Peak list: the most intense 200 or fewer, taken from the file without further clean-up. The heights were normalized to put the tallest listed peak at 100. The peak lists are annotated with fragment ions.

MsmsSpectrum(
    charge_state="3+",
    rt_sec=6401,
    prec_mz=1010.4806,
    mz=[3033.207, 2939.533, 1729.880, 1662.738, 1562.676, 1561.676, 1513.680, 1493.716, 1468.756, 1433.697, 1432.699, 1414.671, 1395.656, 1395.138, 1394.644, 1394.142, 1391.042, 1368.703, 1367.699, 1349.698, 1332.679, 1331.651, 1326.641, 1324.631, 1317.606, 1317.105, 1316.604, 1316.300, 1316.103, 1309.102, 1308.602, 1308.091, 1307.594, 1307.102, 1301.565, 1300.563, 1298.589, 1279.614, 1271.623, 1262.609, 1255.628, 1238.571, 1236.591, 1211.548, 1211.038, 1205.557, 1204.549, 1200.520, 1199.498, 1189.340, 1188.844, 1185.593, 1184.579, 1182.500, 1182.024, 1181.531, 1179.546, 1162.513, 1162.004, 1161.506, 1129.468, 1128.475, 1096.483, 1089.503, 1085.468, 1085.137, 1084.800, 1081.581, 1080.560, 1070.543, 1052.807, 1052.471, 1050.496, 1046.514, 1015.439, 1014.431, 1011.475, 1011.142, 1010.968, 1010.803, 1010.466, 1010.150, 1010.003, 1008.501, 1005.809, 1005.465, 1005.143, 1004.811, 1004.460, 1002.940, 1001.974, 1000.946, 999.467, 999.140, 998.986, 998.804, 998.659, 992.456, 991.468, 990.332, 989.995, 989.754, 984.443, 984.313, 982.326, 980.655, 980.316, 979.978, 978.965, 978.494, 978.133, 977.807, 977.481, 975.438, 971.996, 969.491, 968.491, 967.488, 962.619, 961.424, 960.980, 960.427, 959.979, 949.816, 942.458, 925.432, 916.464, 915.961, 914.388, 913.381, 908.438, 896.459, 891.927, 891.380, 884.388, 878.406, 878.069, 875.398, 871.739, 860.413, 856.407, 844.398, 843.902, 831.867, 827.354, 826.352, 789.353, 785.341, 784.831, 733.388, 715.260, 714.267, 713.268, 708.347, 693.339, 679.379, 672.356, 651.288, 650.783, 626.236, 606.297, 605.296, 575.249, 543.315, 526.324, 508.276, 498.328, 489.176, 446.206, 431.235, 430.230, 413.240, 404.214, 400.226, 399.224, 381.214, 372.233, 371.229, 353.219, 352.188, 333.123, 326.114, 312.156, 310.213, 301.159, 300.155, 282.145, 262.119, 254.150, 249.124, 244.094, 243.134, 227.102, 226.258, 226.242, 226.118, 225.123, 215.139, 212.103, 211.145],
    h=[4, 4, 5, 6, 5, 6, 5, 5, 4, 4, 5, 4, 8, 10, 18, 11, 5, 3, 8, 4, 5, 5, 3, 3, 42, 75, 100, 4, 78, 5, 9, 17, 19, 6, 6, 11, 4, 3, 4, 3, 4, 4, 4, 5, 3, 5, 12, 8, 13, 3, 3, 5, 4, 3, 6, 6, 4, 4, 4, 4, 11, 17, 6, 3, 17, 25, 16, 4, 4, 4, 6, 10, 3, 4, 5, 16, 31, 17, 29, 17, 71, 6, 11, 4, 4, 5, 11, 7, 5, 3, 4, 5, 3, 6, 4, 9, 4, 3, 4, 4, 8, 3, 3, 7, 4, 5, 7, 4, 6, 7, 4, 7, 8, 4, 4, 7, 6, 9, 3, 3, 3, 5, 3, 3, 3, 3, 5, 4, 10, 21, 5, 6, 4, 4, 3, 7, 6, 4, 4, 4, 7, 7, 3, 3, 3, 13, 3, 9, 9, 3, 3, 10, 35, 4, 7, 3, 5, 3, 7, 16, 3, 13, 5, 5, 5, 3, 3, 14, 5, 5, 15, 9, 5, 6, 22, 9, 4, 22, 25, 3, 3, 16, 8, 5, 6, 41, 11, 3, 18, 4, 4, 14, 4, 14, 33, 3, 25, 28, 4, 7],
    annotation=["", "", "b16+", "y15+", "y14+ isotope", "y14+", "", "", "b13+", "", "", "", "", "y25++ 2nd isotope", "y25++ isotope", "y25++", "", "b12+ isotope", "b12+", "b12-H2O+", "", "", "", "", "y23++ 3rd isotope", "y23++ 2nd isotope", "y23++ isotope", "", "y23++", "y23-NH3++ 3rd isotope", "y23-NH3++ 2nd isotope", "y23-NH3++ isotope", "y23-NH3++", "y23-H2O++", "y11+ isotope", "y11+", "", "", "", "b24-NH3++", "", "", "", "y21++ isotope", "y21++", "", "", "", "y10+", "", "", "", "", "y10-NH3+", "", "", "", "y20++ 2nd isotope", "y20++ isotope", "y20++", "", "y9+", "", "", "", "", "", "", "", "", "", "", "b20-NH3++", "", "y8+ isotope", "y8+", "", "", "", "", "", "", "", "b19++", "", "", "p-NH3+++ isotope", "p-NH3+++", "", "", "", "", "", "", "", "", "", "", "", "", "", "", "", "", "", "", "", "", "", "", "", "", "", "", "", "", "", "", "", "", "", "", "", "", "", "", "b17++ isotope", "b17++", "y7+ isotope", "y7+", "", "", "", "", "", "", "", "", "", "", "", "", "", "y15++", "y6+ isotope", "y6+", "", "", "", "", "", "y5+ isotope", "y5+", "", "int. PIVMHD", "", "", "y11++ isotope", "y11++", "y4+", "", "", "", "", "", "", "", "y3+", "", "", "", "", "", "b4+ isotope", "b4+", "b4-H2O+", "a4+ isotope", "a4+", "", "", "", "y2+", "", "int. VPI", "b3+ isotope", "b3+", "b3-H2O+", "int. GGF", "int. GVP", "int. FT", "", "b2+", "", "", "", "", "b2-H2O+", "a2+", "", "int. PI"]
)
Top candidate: ELGVPIVMHDYLTGGFTANTSLSHYC[Trioxidation]R
Confidence: 0.90
Mods: trioxidation on C26 | Precursor mass error: +4.6 ppm | Explained intensity: 51% | Backbone bonds with an ion: 17 of 26 | Protein match: Ribulose bisphosphate carboxylase large chain (rbcL, O03042) | Residues: 259-285 | Precursor neutral mass: 3028.420 Da | Residues the ladder does not order: E1-L2, P5-I6, M8-L12, G14-F16, C26-R27

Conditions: Biological source: Arabidopsis thaliana. The sample: strain: Col-0; genotype: wild type; material: shoot; treatment: abscisic acid (ABA); dose: 50 µM; time: 90 min; extract: phosphopeptide enrichment (HAMMOC). Digested with trypsin. Mass spectrometer: Q Exactive. Fragmentation method: HCD.